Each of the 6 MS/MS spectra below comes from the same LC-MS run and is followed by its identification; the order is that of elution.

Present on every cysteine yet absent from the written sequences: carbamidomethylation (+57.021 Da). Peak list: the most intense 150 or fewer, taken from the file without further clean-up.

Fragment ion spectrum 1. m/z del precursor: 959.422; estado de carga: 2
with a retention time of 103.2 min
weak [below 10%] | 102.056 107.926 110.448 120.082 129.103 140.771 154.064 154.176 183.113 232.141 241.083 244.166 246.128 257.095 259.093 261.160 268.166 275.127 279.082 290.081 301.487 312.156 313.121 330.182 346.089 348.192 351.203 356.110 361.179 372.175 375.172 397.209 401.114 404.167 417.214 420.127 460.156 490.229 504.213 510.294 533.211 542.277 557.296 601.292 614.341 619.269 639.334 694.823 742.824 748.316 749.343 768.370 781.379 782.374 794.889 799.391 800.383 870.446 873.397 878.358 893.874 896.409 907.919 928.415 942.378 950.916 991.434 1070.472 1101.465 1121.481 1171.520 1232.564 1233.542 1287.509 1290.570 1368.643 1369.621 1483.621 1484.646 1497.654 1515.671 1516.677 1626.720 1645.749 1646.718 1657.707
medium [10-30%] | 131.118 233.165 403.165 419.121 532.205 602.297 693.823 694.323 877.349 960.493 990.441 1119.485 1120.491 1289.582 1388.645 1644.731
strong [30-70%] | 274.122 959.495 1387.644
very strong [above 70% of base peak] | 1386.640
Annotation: 232.141 y2, 361.179 y3, 490.229 y4, 619.269 y5, 748.316 y6, 877.349 y7, 990.441 y8, 1119.485 y9, 1232.564 y10, 1289.582 y11, 1386.640 y12, 693.823 y12²⁺, 1515.671 y13, 1644.731 y14, 274.122 b2, 403.165 b3, 532.205 b4, 928.415 b8, 1101.465 y9-H2O, 1368.643 y12-H2O, 1369.621 y12-NH3, 1497.654 y13-H2O, 749.343 y13-H2O²⁺, 1626.720 y14-H2O, 893.874 y15-H2O²⁺, 246.128 a2, 375.172 a3, 504.213 a4, 950.916 precursor-NH3²⁺, 241.083 int(EE-H2O), 259.093 int(EE), 268.166 int(PGL), 290.081 int(CE), 372.175 int(ELE), 397.209 int(EPGL), 401.114 int(CEE-H2O), 419.121 int(CEE), 510.294 int(PGLEL), 639.334 int(PGLELE), 102.056 imm(E), 275.127 b2 M+1, 404.167 b3 M+1, 420.127 int(CEE) M+1, 533.211 b4 M+1, 694.323 y12²⁺ M+1, 694.823 y12²⁺ M+2, 878.358 y7 M+1, 1120.491 y9 M+1, 1387.644 y12 M+1, 1388.645 y12 M+2, 1516.677 y13 M+1, 1645.749 y14 M+1
Candidate peptides:
1. LCEEPGLELEEEEEGR 0.99
Share of listed intensity explained: 68%
Cleavages seen: 13 of 15
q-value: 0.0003
Species: Gallus gallus
Measured neutral mass: 1916.829 Da
Stretches of unproven order: L1-C2, G15-R16

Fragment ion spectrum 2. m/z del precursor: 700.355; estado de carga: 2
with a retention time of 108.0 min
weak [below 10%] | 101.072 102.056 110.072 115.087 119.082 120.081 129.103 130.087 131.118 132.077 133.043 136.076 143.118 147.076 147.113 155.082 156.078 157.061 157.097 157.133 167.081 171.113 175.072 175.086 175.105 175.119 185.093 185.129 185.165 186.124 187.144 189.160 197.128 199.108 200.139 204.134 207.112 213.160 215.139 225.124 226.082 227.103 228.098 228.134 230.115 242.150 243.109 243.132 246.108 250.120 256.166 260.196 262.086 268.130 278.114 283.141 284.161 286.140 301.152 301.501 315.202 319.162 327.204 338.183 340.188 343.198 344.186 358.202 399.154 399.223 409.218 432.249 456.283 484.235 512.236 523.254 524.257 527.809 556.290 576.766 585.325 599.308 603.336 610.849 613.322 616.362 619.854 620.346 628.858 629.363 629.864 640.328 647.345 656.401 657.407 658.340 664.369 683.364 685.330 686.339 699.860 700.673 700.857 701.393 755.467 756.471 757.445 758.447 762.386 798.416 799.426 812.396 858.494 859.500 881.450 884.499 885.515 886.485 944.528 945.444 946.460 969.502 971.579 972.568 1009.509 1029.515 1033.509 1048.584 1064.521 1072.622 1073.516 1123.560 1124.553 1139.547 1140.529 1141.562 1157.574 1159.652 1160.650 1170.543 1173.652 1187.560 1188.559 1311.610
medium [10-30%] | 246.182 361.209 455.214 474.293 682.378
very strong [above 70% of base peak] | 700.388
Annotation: 175.119 y1, 338.183 y2, 409.218 y3, 556.290 y4, 685.330 y5, 798.416 y6, 945.444 y7, 1073.516 y8, 1187.560 y9, 213.160 b2, 327.204 b3, 881.450 y7-CH4SO, 1009.509 y8-CH4SO, 1123.560 y9-CH4SO, 1170.543 y9-NH3, 185.165 a2, 101.072 imm(Q), 102.056 imm(E), 120.081 imm(F), 136.076 imm(Y), 686.339 y5 M+1, 799.426 y6 M+1, 1124.553 y9-CH4SO M+1, 1188.559 y9 M+1
Candidate peptides:
1. VINQM(ox)LEFAYR 0.90
Share of listed intensity explained: 8%
Cleavages seen: 9 of 10
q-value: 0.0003
Species: Gallus gallus
Measured neutral mass: 1398.695 Da
Stretches of unproven order: V1-I2

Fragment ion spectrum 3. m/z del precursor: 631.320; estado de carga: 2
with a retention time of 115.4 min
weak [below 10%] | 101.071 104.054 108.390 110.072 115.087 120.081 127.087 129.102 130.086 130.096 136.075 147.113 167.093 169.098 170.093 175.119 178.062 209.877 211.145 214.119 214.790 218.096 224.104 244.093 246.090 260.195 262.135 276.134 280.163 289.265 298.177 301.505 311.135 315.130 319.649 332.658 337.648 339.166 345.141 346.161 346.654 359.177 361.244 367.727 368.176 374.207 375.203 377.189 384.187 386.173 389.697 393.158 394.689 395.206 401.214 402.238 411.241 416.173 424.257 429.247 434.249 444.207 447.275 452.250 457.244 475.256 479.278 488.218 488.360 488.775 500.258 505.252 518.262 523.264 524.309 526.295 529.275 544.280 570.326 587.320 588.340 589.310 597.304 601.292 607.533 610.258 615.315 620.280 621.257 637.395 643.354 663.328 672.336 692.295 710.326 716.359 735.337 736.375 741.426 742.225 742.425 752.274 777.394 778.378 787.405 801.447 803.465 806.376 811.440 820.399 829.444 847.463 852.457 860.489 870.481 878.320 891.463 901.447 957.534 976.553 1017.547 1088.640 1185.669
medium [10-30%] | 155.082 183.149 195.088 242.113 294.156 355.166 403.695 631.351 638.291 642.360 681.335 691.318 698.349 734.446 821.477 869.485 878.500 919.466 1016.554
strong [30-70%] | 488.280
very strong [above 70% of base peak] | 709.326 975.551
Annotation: 175.119 y1, 401.214 y3, 529.275 y4, 642.360 y5, 741.426 y6, 869.485 y7, 1016.554 y8, 246.090 b2, 393.158 b3, 620.280 b5, 384.187 y3-NH3, 852.457 y7-NH3, 218.096 a2, 101.071 imm(Q), 104.054 imm(M), 120.081 imm(F), 742.425 y6 M+1, 870.481 y7 M+1
Candidate peptides:
1. NMFQVIQPER 0.90
Share of listed intensity explained: 10%
Cleavages seen: 7 of 9
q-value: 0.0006
Measured neutral mass: 1260.625 Da
Stretches of unproven order: N1-M2, P8-E9
Probable co-eluting peptide: GHVTQDAPIPGSPLYTIK [z=3] - 147.113 y1, 195.088 b2, 260.195 y2, 294.156 b3, 361.244 y3, 395.206 b4, 523.264 b5, 524.309 y4, 637.395 y5, 638.291 b6, 709.326 b7, 734.446 y6, 806.376 b8, 821.477 y7, 878.500 y8, 919.466 b9, 975.551 y9, 1088.640 y10

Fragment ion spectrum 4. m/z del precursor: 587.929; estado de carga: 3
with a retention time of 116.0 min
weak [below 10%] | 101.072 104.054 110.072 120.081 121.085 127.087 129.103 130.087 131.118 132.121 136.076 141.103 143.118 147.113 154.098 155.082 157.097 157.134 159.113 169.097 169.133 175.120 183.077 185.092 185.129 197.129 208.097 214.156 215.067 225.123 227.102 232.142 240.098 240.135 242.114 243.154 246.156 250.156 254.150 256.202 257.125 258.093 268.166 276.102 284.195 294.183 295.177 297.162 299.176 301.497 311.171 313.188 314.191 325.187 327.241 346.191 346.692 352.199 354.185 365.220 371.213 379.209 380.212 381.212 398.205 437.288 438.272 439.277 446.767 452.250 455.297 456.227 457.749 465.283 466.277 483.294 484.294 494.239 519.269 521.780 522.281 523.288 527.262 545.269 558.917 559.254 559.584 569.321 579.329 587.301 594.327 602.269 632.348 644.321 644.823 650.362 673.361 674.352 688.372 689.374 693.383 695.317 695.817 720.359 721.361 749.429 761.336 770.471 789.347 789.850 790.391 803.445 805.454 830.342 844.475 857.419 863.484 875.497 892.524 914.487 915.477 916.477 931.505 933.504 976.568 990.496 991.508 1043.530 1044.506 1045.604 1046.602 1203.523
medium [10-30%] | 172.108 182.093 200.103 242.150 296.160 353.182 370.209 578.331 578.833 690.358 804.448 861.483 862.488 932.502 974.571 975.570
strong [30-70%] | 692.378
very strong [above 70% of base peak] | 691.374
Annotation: 147.113 y1, 294.183 y2, 365.220 y3, 720.359 y6, 857.419 y7, 1203.523 y9, 602.269 y9²⁺, 695.317 y11²⁺, 789.347 y13²⁺, 558.917 y14³⁺, 185.092 b2, 242.114 b3, 129.103 y1-H2O, 130.087 y1-NH3, 157.097 a2, 104.054 imm(M), 110.072 imm(H), 120.081 imm(F), 121.085 imm(F) M+1, 559.254 y14³⁺ M+1, 559.584 y14³⁺ M+2, 695.817 y11²⁺ M+1, 721.361 y6 M+1, 789.850 y13²⁺ M+1
Candidate peptides:
1. SPGMSVCWHPEEAFK 0.90
Share of listed intensity explained: 11%
Cleavages seen: 10 of 14
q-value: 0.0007
Species: Gallus gallus
Measured neutral mass: 1760.765 Da
Stretches of unproven order: S5-V6, C7-W8, P10-E12
Probable co-eluting peptide: QALGIPAAASFK [z=2] - 200.103 b2, 313.188 b3, 370.209 b4, 381.212 y3, 452.250 y4, 483.294 b5, 523.288 y5, 594.327 y6, 691.374 y7, 861.483 y9, 974.571 y10, 1045.604 y11

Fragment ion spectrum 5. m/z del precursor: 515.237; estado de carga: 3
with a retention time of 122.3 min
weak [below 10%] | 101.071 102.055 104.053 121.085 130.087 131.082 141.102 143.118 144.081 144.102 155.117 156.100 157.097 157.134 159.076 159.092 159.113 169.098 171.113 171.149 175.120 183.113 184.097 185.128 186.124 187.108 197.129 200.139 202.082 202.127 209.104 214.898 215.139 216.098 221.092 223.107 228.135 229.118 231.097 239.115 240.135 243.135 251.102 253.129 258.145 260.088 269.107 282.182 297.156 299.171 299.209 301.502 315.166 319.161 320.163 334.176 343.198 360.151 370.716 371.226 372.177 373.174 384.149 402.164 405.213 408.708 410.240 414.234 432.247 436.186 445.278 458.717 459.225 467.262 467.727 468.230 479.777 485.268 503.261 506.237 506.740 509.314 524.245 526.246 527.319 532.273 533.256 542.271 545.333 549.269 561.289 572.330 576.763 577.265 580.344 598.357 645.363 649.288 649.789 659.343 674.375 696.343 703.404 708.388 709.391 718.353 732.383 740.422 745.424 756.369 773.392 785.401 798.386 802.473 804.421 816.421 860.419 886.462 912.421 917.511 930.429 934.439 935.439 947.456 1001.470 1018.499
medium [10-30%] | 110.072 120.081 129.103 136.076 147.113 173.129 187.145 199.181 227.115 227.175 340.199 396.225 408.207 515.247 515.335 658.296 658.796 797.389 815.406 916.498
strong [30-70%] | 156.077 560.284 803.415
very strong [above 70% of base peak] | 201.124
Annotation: 147.113 y1, 436.186 y3, 549.269 y4, 696.343 y5, 797.389 y6, 934.439 y7, 467.727 y7²⁺, 576.763 y9²⁺, 658.296 y10²⁺, 229.118 b2, 129.103 y1-H2O, 130.087 y1-NH3, 258.145 y2-H2O, 458.717 y7-H2O²⁺, 524.245 y8-H2O²⁺, 649.288 y10-H2O²⁺, 201.124 a2, 102.055 imm(E), 104.053 imm(M), 110.072 imm(H), 120.081 imm(F), 136.076 imm(Y), 121.085 imm(F) M+1, 202.127 a2 M+1, 468.230 y7²⁺ M+1, 577.265 y9²⁺ M+1, 649.789 y10-H2O²⁺ M+1, 658.796 y10²⁺ M+1, 798.386 y6 M+1, 935.439 y7 M+1
Candidate peptides:
1. DIYSMHTFLCEK 0.99
Share of listed intensity explained: 33%
Cleavages seen: 8 of 11
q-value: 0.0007
Species: Gallus gallus
Measured neutral mass: 1542.689 Da
Stretches of unproven order: D1-I2, S4-M5, C10-E11

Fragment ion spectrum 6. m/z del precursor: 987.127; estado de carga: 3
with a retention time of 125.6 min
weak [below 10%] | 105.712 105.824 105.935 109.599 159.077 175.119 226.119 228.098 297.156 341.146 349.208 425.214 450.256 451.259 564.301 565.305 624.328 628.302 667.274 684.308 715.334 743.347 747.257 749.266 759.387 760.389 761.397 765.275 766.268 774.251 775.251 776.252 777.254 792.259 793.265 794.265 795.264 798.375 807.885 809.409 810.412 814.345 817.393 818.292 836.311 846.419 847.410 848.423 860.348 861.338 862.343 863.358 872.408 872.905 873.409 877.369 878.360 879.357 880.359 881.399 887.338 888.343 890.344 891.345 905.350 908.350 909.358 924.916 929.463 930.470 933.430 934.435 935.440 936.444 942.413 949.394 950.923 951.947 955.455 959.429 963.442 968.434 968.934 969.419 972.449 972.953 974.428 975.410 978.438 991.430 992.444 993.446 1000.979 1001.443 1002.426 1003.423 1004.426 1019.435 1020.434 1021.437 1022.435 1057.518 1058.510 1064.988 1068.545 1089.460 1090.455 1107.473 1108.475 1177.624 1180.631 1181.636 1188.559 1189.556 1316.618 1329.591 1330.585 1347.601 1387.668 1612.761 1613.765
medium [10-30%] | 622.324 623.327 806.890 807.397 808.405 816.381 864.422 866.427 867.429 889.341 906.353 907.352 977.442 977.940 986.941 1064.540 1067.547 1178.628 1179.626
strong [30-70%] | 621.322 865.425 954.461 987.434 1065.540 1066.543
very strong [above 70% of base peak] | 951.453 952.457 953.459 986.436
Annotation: 175.119 y1, 628.302 y5, 715.334 y6, 816.381 y7, 929.463 y8, 1057.518 y9, 1188.559 y10, 1316.618 y11, 1387.668 y12, 1612.761 y14, 806.890 y14²⁺, 872.408 y15²⁺, 951.453 y17²⁺, 1000.979 y18²⁺, 1064.988 y19²⁺, 934.435 y26³⁺, 159.077 b2, 684.308 b8, 959.429 b10, 1347.601 b14, 798.375 y7-H2O, 992.444 y18-NH3²⁺, 667.274 b8-NH3, 814.345 b9-NH3, 942.413 b10-NH3, 1329.591 b14-H2O, 297.156 int(PQA), 341.146 int(PEN), 425.214 int(PQAQ), 807.397 y14²⁺ M+1, 872.905 y15²⁺ M+1, 873.409 y15²⁺ M+2, 930.470 y8 M+1, 951.947 y17²⁺ M+1, 1189.556 y10 M+1, 1330.585 b14-H2O M+1, 1613.765 y14 M+1
Candidate peptides:
1. TGAGGPENFQVGTMPQAQMQITSGQMHR 0.99
Share of listed intensity explained: 18%
Cleavages seen: 16 of 27
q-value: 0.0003
Species: Gallus gallus
Measured neutral mass: 2958.359 Da
Stretches of unproven order: T1-G2, A3-N8, G12-T13, P15-Q16, G24-H27

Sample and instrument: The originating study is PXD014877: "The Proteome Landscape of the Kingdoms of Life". Protease: trypsin. Instrument: Q Exactive; fragmentation: HCD.